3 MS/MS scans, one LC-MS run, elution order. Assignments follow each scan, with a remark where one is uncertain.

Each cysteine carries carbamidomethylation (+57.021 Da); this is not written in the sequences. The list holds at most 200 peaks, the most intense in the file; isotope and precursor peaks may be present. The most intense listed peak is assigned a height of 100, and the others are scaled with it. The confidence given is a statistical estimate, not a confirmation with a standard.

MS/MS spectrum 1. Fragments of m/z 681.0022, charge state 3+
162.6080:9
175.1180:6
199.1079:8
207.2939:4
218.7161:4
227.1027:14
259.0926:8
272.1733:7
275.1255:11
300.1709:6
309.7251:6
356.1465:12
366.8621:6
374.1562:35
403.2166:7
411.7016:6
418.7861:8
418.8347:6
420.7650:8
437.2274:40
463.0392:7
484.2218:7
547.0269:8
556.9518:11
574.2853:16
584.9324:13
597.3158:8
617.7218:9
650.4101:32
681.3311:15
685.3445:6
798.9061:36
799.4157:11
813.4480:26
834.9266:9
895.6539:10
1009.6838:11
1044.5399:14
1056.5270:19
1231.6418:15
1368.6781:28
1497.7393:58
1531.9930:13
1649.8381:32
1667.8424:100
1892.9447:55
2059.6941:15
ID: IWHHTFYNELRVAPEE [0.99]
Interpreted peaks:
199.1079 internal PE-CO
227.1027 internal PE
259.0926 y2-H2O
272.1733 a2
275.1255 internal HH
300.1709 b2
356.1465 y3-H2O
374.1562 y3
411.7016 b6++
437.2274 b3
574.2853 b4
798.9061 b12++
813.4480 y7
1056.5270 y9
1497.7393 b11
1649.8381 b13-H2O
1667.8424 b13

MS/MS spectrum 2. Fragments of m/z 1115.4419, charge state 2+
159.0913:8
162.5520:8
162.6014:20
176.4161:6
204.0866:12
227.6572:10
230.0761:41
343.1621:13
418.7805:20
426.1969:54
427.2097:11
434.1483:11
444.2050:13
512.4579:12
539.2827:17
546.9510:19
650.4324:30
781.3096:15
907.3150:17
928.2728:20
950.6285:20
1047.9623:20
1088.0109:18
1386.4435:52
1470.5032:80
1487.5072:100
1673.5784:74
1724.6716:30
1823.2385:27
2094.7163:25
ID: DNLTLWTSDQQDDEGGEGNN, carrying a sodium ion in place of a proton (+21.982 Da) at an undetermined site [0.40]; or other [0.60]
Interpreted peaks:
159.0913 imm W
230.0761 b2
343.1621 b3
426.1969 b4-H2O
444.2050 b4
539.2827 b5-H2O
928.2728 y9
1386.4435 y13
1470.5032 y14-NH3
1487.5072 y14
1673.5784 y15

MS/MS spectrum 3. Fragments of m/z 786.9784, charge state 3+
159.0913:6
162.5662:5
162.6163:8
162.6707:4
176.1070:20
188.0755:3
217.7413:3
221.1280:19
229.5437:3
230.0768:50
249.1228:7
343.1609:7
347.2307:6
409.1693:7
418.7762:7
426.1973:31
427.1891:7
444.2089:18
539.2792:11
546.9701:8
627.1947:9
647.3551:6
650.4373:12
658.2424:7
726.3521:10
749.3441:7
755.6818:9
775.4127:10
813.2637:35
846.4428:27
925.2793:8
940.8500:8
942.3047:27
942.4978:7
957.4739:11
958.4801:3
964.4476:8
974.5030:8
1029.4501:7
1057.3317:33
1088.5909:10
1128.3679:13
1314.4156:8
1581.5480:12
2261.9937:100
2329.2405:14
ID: DNLTLWTSDNAADEGEGGDGGEN plus a sodium ion in place of a proton (+21.982 Da), site not determined [0.40]; or other [0.60]
Interpreted peaks:
159.0913 imm W
230.0768 b2
343.1609 b3
426.1973 b4-H2O
444.2089 b4
539.2792 b5-H2O
627.1947 y7
726.3521 b6-NH3
813.2637 y9
925.2793 y10-NH3
942.3047 y10
1029.4501 b9-NH3
1057.3317 y11
1128.3679 y12

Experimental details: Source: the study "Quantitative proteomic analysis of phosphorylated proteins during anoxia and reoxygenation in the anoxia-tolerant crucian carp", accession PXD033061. Sample source (organism): Carassius carassius. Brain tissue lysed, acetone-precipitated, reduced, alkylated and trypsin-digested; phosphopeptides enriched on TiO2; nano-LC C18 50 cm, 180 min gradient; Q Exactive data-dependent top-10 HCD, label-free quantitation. Conditions of this sample: material: brain; extract: phosphopeptides (TiO2 enrichment). The protease used was trypsin. Note that the instrument was Q Exactive.